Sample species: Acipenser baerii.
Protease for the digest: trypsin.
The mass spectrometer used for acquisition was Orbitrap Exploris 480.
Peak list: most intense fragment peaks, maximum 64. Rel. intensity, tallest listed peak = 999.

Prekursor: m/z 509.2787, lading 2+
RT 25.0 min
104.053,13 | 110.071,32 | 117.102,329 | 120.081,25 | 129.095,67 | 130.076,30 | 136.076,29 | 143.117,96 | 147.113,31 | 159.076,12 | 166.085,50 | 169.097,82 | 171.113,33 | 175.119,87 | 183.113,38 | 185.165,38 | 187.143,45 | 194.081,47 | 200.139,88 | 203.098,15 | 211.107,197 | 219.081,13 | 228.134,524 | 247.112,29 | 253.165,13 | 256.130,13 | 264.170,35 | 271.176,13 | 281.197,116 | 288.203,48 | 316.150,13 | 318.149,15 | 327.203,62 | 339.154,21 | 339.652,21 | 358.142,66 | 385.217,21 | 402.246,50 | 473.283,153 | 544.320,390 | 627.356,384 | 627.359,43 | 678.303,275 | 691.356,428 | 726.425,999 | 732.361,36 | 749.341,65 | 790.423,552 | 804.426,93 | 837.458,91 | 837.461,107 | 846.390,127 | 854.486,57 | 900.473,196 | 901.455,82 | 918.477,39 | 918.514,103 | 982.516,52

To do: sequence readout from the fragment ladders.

The uncharged mass of the precursor at m/z 509.2787 (2+) is 1016.543 Da.

Here is the y series, read from the C-terminus and starting from water plus a proton (19.018):
y1 175.119: +156.101 = R
y2 288.203: +113.084 = L/I
y3 402.246: +114.043 = N
y4 473.283: +71.037 = A
y5 544.320: +71.037 = A
y6 691.356: +147.036 = M(+15.99)
y7 790.423: +99.067 = V
y8 918.477: +128.054 = Q
The last y ion falls 99.07 short of MH+, which corresponds to V

Starting from a proton (1.007), the b series reads from the N-terminus:
b2 228.134: +227.127 = possibly A + R, or L/I + N, or Q + V (order not shown)
b3 327.203: +99.069 = V

Spectrum assigned to VQVM(ox)AANLR (calc. 1016.544 Da). The ladders do not distinguish L from I.

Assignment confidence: 99%
Assignments: 104.053 -> immonium M, 175.119 -> y(1), 200.139 -> a(2), 211.107 -> b(2)-NH3, 219.081 -> int(M(ox)A), 228.134 -> b(2), 247.112 -> int(VM(ox)), 271.176 -> y(2)-NH3, 288.203 -> y(2), 318.149 -> int(VM(ox)A), 327.203 -> b(3), 385.217 -> y(3)-NH3, 402.246 -> y(3), 473.283 -> y(4), 544.320 -> y(5), 627.356 -> y(6)-CH4SO, 691.356 -> y(6), 726.425 -> y(7)-CH4SO, 790.423 -> y(7), 854.486 -> y(8)-CH4SO, 901.455 -> y(8)-NH3, 918.477 -> y(8)